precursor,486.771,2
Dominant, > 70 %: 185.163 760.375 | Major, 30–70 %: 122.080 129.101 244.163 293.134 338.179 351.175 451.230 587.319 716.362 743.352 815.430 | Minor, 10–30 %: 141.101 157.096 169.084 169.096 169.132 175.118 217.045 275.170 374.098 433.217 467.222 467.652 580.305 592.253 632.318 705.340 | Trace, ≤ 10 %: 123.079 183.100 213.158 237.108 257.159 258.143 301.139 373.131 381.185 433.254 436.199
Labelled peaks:
ion	m/z
a2	185.163
y6	760.375
y1-H2O	129.101
y6-NH3	743.352
y5	632.318
y2	275.170
b2	213.158
y2-H2O	257.159
y2-NH3	258.143
Best match: LVQDEIQK
Estimated probability: 0.90
Other possibilities: -
PTMs: none
Chemical formula: C42H73N11O15
Matched intensity: 33%
Bond coverage: 3 of 7
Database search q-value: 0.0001
Precursor neutral mass: 971.527 Da

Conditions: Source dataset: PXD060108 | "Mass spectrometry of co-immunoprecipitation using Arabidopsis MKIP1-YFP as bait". Organism(s): Arabidopsis thaliana. Sample conditions: strain: Col-0; extract: anti-YFP co-immunoprecipitate. Proteins were proteolysed with trypsin. Spectra from Q Exactive. Charge deconvolution was applied to those fragments whose charge was readable.